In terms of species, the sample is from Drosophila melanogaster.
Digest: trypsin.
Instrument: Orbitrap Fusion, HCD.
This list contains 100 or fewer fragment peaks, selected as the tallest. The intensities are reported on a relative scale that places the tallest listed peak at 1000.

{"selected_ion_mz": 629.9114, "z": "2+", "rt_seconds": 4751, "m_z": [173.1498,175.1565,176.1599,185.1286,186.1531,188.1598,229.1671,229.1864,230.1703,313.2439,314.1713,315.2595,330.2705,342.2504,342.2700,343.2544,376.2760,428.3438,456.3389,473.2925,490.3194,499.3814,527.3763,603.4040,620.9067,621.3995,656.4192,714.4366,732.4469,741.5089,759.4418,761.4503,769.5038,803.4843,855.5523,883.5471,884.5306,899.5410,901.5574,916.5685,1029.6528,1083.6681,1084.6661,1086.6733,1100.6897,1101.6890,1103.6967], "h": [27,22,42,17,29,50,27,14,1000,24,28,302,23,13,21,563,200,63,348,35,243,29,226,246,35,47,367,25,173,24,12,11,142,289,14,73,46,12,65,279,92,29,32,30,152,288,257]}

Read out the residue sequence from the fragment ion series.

Precursor record: m/z 629.9114 | charge 2+ | neutral mass 1257.808 Da.

From the C-terminus, the y series, with water plus one proton (19.018) as its origin:
y1 376.2760: +357.2582 = K(+229.16)
y2 490.3194: +114.0434 = N
y3 603.4040: +113.0846 = L/I
y4 732.4469: +129.0429 = E
y5 803.4843: +71.0374 = A
y6 916.5685: +113.0842 = L/I
Whole peptide (MH+) minus the last y ion: 342.25 = L/I with the terminal +229.16

Starting from a proton (1.007), the b series reads from the N-terminus:
b1 343.2544: +342.2471 = L/I with the terminal +229.16
b2 456.3389: +113.0845 = L/I
b3 527.3763: +71.0374 = A
b4 656.4192: +129.0429 = E
b5 769.5038: +113.0846 = L/I
b6 883.5471: +114.0433 = N
The last b ion falls 357.26 short of MH+ minus water, which corresponds to K(+229.16)

For the matched peptide, (tmt)-LLAELNK(tmt), the calculated mass is 1257.806 Da. The ladders do not distinguish L from I.

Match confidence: 0.99
Explained peaks: 376.2760: y1, 490.3194: y2, 603.4040: y3, 732.4469: y4, 803.4843: y5, 916.5685: y6, 343.2544: b1, 456.3389: b2, 527.3763: b3, 656.4192: b4, 769.5038: b5, 883.5471: b6, 473.2925: y2-NH3, 714.4366: y4-H2O, 899.5410: y6-NH3, 315.2595: a1, 428.3438: a2, 499.3814: a3, 741.5089: a5, 855.5523: a6, 620.9067: precursor-H2O(2+), 621.3995: precursor-NH3(2+), 185.1286: int. LA, 314.1713: int. LAE, 230.1703: intact tag